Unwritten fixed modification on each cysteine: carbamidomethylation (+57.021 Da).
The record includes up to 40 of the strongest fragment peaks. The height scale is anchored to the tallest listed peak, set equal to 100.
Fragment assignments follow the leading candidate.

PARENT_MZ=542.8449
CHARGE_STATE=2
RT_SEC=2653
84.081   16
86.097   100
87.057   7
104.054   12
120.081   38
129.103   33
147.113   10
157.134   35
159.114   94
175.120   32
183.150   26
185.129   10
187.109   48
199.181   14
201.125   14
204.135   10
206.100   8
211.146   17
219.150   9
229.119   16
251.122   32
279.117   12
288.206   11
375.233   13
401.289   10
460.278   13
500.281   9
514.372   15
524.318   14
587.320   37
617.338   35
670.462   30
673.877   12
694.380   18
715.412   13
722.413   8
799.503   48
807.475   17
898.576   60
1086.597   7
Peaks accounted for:
  175.120 y1
  288.206 y2
  401.289 y3
  514.372 y4
  670.462 y5
  799.503 y6
  898.576 y7
  187.109 b2
  159.114 a2
  201.125 internal VE-CO
  229.119 internal VE
  86.097 imm. L/I
Suggested sequence: SVVEK[Formyl]LILR, probability 90%
Mass error: +9.3 ppm
Bonds covered: 7 of 8
Measured neutral mass: 1083.675 Da
Stretches of unproven order: S1-V2

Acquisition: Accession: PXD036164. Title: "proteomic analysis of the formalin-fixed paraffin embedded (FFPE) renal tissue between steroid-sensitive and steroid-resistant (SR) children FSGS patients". The sample was sourced from Homo sapiens. Recorded for this sample: material: kidney biopsy, formalin-fixed paraffin-embedded; clinical group: focal segmental glomerulosclerosis (children). Cleavage enzyme: trypsin. For these measurements the instrument was Q Exactive HF and fragmentation was done by HCD.